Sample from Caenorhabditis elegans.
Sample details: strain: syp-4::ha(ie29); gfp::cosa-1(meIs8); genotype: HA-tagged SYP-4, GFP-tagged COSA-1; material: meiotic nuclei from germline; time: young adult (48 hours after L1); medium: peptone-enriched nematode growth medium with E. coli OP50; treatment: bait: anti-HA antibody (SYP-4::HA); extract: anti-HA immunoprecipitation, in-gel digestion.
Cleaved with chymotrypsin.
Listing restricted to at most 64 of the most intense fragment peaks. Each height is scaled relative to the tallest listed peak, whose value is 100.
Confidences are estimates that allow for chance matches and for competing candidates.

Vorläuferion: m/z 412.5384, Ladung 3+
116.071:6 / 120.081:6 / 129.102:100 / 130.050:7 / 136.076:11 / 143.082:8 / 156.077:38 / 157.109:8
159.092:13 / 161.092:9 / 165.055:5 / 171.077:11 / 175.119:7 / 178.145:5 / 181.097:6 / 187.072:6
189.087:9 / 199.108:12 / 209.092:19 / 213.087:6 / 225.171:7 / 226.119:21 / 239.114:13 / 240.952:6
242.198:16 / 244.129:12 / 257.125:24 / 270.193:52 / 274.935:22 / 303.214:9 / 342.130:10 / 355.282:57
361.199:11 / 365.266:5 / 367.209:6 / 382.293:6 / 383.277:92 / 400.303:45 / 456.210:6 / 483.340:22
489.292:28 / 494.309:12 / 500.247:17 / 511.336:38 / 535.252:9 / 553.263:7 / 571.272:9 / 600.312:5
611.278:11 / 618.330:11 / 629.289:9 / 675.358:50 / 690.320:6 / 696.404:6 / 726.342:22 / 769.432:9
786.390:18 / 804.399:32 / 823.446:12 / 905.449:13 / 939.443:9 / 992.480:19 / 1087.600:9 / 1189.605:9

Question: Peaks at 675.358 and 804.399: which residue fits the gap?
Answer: A residue mass of 129.043, that of glutamate (E), matches the observed gap of 129.041.

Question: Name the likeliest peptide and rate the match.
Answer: {"DKSTEGEKRW": "confident, 99%"}

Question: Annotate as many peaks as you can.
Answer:
immonium W 159.09
b_2-H2O 226.12
b_2 244.13
y_2 361.20
y_3 489.29
y_5 675.36
y_6-H2O 786.39
y_6 804.40
y_7 905.45
y_8 992.48